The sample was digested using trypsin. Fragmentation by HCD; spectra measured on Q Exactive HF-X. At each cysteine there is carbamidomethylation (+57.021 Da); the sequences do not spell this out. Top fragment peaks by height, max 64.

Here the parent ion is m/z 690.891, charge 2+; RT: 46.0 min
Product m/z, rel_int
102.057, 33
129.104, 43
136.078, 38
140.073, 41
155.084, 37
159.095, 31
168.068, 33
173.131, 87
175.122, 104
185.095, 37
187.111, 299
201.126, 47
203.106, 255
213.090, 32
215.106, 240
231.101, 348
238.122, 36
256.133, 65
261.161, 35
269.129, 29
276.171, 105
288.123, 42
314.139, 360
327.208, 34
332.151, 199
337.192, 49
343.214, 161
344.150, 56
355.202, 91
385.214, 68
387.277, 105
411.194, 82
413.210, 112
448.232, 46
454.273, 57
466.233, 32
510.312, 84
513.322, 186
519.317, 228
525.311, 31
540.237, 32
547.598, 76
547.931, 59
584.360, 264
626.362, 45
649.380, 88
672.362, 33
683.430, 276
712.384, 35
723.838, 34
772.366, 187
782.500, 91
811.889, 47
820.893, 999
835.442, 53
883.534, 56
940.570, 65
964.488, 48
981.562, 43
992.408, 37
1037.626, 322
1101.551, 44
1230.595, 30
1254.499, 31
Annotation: 1037.63 y11 | 187.11 a2 | 683.43 y7 | 584.36 y6 | 215.11 b2 | 519.32 y11 2+ | 513.32 y5 | 343.21 y3 | 175.12 y1 | 782.50 y8 | 355.20 int. PGTV | 510.31 y11-H2O 2+ | 256.13 int. PGT | 940.57 y10 | 454.27 int. PGTVV | 344.15 b3 | 238.12 int. PGT-H2O | 327.21 int. VVAG | 102.06 imm(E) | 525.31 int. PGTVVA
ID: DVEPGTVVAGIPAR
Reliability: 99%
Modifications: none; Elemental formula: C60H101N17O20; Monoisotopic mass: 1379.7409 Da; Share of listed intensity explained: 39%; Bonds covered: 9 of 13; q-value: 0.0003; Protein's organism: Brochothrix thermosphacta
Probable co-eluting peptide: TETVPPTDEHEADFDIVR, charge 3, m/z 691.00; its peaks: 231.10 b2 | 332.15 b3 | 387.28 y3 | 649.38 y5 | 835.44 y7 | 964.49 y8 | 1101.55 y9 | 1230.60 y10